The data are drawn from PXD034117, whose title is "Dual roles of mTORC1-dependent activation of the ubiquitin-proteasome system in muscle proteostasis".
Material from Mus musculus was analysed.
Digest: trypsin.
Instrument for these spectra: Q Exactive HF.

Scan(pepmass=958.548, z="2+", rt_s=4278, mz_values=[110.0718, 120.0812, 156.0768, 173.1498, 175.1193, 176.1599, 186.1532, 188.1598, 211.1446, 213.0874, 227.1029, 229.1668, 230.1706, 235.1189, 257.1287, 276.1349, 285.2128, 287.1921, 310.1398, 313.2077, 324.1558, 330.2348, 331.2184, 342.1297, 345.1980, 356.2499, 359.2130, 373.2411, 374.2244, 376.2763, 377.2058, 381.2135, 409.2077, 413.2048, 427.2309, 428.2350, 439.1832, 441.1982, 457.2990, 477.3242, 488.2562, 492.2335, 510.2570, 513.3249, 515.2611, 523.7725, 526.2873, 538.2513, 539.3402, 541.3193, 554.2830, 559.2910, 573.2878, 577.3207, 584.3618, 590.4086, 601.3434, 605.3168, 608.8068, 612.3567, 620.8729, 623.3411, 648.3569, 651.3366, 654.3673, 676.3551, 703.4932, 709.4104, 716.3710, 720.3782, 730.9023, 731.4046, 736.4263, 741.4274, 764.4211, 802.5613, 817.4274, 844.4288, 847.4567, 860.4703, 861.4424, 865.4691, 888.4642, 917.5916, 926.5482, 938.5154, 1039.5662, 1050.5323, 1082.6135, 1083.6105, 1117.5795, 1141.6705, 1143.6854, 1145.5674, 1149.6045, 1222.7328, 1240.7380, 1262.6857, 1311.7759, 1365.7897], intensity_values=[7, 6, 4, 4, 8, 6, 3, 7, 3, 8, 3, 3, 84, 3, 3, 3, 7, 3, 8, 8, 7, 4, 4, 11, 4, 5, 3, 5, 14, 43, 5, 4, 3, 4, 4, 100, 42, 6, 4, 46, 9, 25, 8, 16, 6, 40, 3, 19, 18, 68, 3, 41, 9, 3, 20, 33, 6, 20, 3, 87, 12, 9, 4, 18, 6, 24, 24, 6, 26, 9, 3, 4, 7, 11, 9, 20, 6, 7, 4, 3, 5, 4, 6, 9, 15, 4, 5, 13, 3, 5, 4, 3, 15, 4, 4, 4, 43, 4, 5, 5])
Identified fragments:
  230.1706 tag ion
  324.1558 internal PPE
  342.1297 internal PED
  376.2763 y1
  377.2058 b1
  428.2350 b2-CH4SO
  439.1832 internal PPED
  441.1982 internal PEDV
  477.3242 y2
  492.2335 b2
  538.2513 internal PPEDV
  541.3193 b3-CH4SO
  554.2830 internal PEDVL
  577.3207 a3
  590.4086 y3
  605.3168 b3
  612.3567 y9-NH3^2
  620.8729 y9^2
  648.3569 a4
  651.3366 internal PPEDVL
  676.3551 b4
  703.4932 y4
  709.4104 b5-CH4SO
  802.5613 y5
  917.5916 y6
  926.5482 prec-CH4SO^2
  1050.5323 b8-CH4SO
  1143.6854 y8
  1149.6045 b9-CH4SO
  1222.7328 y9-H2O
  1240.7380 y9
  1262.6857 b10-CH4SO
  1311.7759 y10
Proposed sequence: [TMT6plex]-M[Oxidation]DLAPPEDVLLTK[TMT6plex] - firm, 99%
PTMs: a TMT 6/10/11-plex tag on the N-terminus, oxidation on M1 and a TMT 6/10/11-plex tag on K13
Protein's organism: Mus musculus
Precursor neutral mass: 1915.081 Da
Probably co-isolated: [TMT6plex]-EEIDQM[Oxidation]FAAFPPDVTGNLDYK[TMT6plex] [z=3] - b2 488.2562, y2 539.3402, b3 601.3434, y3 654.3673, b4 716.3710, b5 844.4288, y6 938.5154, y7 1039.5662